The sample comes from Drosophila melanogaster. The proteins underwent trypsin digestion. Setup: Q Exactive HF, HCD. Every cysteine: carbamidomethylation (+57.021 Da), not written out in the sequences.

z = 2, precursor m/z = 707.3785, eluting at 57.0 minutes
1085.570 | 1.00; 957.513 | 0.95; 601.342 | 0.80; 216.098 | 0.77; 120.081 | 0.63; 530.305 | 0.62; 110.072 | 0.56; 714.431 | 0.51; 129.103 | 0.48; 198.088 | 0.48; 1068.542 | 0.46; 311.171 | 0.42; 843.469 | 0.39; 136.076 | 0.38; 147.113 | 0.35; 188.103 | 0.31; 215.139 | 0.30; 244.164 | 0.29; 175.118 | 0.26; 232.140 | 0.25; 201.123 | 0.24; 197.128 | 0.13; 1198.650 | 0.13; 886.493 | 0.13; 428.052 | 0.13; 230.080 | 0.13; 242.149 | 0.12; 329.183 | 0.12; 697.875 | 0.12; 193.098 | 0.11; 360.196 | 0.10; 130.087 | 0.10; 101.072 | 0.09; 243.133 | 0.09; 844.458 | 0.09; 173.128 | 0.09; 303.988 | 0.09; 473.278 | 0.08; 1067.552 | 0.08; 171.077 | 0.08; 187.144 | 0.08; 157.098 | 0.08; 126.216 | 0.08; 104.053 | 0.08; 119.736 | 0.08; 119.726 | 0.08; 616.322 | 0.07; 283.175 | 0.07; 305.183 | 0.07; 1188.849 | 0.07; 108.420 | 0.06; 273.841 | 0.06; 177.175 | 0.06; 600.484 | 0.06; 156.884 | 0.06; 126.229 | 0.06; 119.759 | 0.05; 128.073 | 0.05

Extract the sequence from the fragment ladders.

The precursor's neutral mass is 1412.742 Da, given m/z 707.3785 and charge 2+.

Reading from the C-terminal end, the y series starts at water plus a proton (19.018):
y1 175.118: +156.100 = R
y2 232.140: +57.022 = G
y3 360.196: +128.056 = Q
y4 473.278: +113.082 = L/I
y5 530.305: +57.027 = G
y6 601.342: +71.037 = A
y7 714.431: +113.089 = L/I
y8 843.469: +129.038 = E
y9 957.513: +114.044 = N
y10 1085.570: +128.057 = Q
y11 1198.650: +113.080 = L/I
What remains between the final y ion and the whole peptide (MH+)? 215.10 = possibly N + T, or Q + S

b ladder, starting at 1.007 for a proton, read from the N-terminus:
b2 216.098: +215.091 = possibly N + T, or Q + S
b3 329.183: +113.085 = L/I

So far the sequence reads <215.091>LQNELAGLQGR, with masses in place of the unread parts. Read L as L or I.

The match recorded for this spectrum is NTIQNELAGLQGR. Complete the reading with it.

215.091: NT, 215.091 by calculation
The whole peptide comes to 1412.737 Da, against 1412.742 measured.

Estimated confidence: 99%
Interpreted peaks: 1085.57 [y(10)] | 957.51 [y(9)] | 601.34 [y(6)] | 216.10 [b(2)] | 530.31 [y(5)] | 714.43 [y(7)] | 198.09 [b(2)-H2O] | 1068.54 [y(10)-NH3] | 311.17 [b(3)-H2O] | 843.47 [y(8)] | 188.10 [a(2)] | 215.14 [internal TI] | 175.12 [y(1)] | 232.14 [y(2)] | 197.13 [internal TI-H2O] | 1198.65 [y(11)] | 242.15 [internal IQ] | 329.18 [b(3)] | 360.20 [y(3)] | 101.07 [Imm-Q] | 243.13 [internal EL] | 473.28 [y(4)] | 1067.55 [y(10)-H2O] | 187.14 [internal TI-CO]